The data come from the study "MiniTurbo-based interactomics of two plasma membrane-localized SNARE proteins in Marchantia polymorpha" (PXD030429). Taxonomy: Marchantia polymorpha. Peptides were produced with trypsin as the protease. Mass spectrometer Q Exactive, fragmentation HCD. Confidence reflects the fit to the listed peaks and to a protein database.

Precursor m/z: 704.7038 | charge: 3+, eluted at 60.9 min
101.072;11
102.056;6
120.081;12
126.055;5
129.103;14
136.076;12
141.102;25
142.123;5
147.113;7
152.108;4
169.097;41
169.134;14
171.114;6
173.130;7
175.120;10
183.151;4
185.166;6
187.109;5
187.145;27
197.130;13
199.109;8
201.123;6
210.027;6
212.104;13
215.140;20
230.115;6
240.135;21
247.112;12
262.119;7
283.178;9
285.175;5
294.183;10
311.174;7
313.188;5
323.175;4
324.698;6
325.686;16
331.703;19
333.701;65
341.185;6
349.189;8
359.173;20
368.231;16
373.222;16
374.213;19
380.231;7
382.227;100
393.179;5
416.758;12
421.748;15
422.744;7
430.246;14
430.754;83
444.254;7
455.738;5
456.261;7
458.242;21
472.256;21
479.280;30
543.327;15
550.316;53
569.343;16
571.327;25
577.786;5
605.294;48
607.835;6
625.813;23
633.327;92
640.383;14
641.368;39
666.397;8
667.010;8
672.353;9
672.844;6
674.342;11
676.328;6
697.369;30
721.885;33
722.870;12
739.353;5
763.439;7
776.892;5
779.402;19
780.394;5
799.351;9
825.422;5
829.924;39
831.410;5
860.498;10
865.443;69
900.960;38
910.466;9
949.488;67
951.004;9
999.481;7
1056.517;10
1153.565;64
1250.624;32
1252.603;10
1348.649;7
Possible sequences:
  LTPAATDVEDQRPTIEVTR | high
Calculated mass: 2111.0859 Da
Intensity explained: 32%
Organism: Marchantia polymorpha
Precursor neutral mass: 2111.090 Da
Fragment ions:
Q immonium	101.072
E immonium	102.056
y1	175.120
a2	187.145
b2-H2O	197.130
b2	215.140
internal PAA	240.135
b3-H2O	294.183
internal TPAA	341.185
y9 2+	550.316
y10 2+	607.835
y17 3+	633.327
y18 3+	667.010
y11 2+	672.353
y12 2+	721.885
y13 2+	779.402
y14 2+	829.924
y15 2+	865.443
y16 2+	900.960
b17-NH3 2+	910.466
y17 2+	949.488